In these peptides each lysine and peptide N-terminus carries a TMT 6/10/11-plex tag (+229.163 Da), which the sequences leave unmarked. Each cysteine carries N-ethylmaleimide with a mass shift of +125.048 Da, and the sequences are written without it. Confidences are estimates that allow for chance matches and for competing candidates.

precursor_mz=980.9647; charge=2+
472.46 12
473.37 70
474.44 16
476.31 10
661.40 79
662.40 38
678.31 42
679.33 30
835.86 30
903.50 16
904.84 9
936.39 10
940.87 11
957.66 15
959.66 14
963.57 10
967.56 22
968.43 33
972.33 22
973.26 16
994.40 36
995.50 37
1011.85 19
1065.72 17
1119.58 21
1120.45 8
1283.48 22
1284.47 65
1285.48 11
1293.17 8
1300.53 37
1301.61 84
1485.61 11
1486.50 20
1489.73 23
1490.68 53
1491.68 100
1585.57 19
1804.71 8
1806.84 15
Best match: FVSDSSDSMDTGAGSIR
Posterior probability: 80%
Competing matches: none in contention
Precursor neutral mass: 1959.915 Da
Fragment ions: {"661.40": "y7", "994.40": "y10", "1283.48": "y13", "1485.61": "y15", "476.31": "b2", "678.31": "b4", "967.56": "b7", "1300.53": "b10", "662.40": "y7 13C"}

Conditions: The specimen is from Mus musculus. The protease used was trypsin. These are CID spectra acquired on LTQ Orbitrap Velos. Fragment masses are of low resolution, good to about 0.5 m/z.